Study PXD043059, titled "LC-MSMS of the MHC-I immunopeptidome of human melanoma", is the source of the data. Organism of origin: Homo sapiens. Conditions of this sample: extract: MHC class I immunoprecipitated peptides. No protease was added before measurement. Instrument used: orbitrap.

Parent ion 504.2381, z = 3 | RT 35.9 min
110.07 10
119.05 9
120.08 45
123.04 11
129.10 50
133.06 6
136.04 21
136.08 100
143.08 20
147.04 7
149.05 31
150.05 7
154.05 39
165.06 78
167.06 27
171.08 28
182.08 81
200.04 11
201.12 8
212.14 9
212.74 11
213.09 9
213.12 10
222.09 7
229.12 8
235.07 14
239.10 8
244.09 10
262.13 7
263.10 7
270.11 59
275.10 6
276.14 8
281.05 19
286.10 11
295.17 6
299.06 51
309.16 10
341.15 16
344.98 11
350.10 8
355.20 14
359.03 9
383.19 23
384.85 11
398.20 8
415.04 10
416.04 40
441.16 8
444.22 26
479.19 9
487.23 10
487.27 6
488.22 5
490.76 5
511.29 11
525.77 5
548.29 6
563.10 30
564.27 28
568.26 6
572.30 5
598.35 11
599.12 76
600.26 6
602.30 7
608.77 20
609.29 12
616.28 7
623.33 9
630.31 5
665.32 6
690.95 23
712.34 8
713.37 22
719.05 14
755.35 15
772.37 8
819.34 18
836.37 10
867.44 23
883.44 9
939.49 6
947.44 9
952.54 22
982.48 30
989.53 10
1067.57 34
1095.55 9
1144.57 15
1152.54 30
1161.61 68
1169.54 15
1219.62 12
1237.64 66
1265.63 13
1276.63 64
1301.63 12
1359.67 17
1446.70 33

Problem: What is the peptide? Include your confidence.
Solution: SM[Oxidation]DQRGQKPGDLY
Estimated confidence: 0.99

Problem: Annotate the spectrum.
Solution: y1 182.08, y2 295.17, y5 564.27, y10 1161.61, y11 1276.63, y12²⁺ 712.34, b2 235.07, b3 350.10, b7 819.34, b8 947.44, b11²⁺ 608.77, b12²⁺ 665.32, y10-NH3 1144.57, y10-H2O²⁺ 572.30, y11-NH3²⁺ 630.31, y12-CH4SO 1359.67, b2-CH4SO 171.08, b3-CH4SO 286.10, b7-CH4SO 755.35, b8-CH4SO 883.44, b11-CH4SO 1152.54, b11-NH3²⁺ 600.26, b12-CH4SO 1265.63, PGD internal 270.11, PGDL internal 383.19, KPGD internal 398.20, imm(Y) 136.08

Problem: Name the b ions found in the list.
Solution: b2, b3, b7, b8, b11 and b12.

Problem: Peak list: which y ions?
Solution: y1, y2, y5, y10, y11 and y12.